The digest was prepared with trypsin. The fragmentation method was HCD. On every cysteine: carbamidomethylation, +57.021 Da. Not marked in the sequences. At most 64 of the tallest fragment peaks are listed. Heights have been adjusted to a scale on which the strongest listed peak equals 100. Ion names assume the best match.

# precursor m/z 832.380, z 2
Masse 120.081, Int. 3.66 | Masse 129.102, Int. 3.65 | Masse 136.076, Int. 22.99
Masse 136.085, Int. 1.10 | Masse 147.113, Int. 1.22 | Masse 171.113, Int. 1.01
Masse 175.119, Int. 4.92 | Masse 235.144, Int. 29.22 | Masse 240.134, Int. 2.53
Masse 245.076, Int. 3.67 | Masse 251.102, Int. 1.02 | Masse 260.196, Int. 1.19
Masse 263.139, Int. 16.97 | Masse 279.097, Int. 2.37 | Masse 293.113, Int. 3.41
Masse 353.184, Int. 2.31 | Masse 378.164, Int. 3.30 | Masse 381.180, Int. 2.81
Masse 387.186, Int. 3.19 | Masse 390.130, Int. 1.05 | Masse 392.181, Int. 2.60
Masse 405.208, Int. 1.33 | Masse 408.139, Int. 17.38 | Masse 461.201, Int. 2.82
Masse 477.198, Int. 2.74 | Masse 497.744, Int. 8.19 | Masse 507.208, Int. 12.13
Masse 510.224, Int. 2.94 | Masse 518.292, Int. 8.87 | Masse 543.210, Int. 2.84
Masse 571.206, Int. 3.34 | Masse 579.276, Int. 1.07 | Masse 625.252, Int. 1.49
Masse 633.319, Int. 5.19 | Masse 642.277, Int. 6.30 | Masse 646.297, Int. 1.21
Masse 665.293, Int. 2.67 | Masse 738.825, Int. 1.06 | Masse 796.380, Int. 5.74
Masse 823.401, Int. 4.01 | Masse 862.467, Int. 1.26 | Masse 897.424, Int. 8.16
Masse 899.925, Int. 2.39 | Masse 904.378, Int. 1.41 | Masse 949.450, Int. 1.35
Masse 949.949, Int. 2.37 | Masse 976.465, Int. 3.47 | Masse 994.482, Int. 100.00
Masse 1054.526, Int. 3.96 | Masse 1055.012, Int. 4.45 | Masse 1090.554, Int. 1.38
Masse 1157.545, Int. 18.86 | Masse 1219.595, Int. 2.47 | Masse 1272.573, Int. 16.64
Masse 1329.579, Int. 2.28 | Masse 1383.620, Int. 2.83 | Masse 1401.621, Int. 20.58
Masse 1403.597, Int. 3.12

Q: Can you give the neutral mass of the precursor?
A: It comes to 1662.745 Da, via (m/z − 1.00728) × 2.

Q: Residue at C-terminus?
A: R = arginine.

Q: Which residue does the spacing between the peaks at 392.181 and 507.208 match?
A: The separation is 115.027, consistent with asparagine (N) with deamidation at residue mass 115.027.

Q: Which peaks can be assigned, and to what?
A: 136.076 [imm(Y)] | 175.119 [y1] | 235.144 [a2] | 245.076 [internal-EN(+0.98)] | 251.102 [internal-N(+0.98)Y-CO] | 263.139 [b2] | 279.097 [internal-N(+0.98)Y] | 293.113 [internal-YE] | 390.130 [internal-YEN(+0.98)-H2O] | 392.181 [b3] | 405.208 [y3] | 408.139 [internal-YEN(+0.98)] | 477.198 [internal-N(+0.98)YPT] | 497.744 [y8++] | 507.208 [b4] | 518.292 [y4] | 571.206 [internal-YEN(+0.98)Y] | 579.276 [y9++] | 633.319 [y5] | 796.380 [y6] | 897.424 [y7] | 976.465 [y8-H2O] | 994.482 [y8] | 1157.545 [y9] | 1272.573 [y10] | 1401.621 [y11]

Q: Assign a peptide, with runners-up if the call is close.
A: VYEN(+0.98)YPTYDLTER
How sure: 99%
Other candidates: none found